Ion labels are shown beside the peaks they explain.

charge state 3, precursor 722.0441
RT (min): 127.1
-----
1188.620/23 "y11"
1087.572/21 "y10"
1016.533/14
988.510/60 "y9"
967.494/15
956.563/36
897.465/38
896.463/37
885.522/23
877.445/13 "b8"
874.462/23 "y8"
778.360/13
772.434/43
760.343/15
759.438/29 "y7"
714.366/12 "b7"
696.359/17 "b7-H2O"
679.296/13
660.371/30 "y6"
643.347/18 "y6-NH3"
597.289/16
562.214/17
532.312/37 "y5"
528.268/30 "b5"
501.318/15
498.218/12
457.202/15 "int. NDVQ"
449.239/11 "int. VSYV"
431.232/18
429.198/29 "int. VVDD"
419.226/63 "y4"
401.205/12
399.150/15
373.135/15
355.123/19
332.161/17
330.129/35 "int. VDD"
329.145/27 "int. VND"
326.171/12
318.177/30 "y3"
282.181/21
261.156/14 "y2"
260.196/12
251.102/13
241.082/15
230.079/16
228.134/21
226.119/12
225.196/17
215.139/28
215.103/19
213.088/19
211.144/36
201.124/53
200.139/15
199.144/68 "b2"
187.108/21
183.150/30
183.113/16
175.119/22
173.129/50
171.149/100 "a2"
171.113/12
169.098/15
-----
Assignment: VVVDDVSYVTVNDVQITGNK
P(correct): 99%
Modifications: none
Intensity explained: 45%
Cleavages seen: 14 of 19
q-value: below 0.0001

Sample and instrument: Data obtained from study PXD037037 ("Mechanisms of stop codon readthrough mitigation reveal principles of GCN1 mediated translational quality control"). The study's record names Caenorhabditis elegans and Homo sapiens. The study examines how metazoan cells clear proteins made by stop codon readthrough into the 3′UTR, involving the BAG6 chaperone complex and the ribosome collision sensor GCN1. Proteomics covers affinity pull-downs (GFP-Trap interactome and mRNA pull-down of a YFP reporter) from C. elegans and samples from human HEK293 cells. The digestion used trypsin. Instrument: Q Exactive HF; fragmentation: HCD.